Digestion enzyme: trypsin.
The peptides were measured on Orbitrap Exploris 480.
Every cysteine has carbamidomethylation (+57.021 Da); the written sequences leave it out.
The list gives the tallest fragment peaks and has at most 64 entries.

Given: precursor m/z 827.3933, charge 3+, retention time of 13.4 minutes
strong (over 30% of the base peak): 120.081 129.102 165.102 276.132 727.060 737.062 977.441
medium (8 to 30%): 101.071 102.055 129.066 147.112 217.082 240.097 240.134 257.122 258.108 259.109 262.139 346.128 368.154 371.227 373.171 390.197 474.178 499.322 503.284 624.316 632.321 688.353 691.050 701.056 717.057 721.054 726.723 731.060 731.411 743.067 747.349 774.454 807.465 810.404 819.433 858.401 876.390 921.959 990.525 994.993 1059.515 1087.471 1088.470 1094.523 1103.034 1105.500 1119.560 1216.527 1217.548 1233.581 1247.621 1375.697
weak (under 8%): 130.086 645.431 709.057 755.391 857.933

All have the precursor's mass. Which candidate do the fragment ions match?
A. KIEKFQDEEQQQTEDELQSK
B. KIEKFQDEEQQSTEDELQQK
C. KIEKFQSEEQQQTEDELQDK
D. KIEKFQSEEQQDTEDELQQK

The answer is KIEKFQSEEQQQTEDELQDK, option C. Matching b and y ions: 4 for A, 4 for B, 19 for C and 12 for D.

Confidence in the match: strong
Ion assignments: 147.112 = y1, 262.139 = y2, 390.197 = y3, 503.284 = y4, 632.321 = y5, 747.349 = y6, 876.390 = y7, 977.441 = y8, 1105.500 = y9, 1233.581 = y10, 371.227 = b3, 499.322 = b4, 774.454 = b6, 990.525 = b8, 1119.560 = b9, 1247.621 = b10, 624.316 = b10++, 1375.697 = b11, 688.353 = b11++, 129.102 = y1-H2O, 130.086 = y1-NH3, 373.171 = y3-NH3, 858.401 = y7-H2O, 1087.471 = y9-H2O, 1088.470 = y9-NH3, 1216.527 = y10-NH3, 217.082 = internal-SE, 240.097 = internal-EQ-H2O, 257.122 = internal-QQ, 258.108 = internal-EQ, 276.132 = internal-FQ, 101.071 = Q immonium, 102.055 = E immonium, 120.081 = F immonium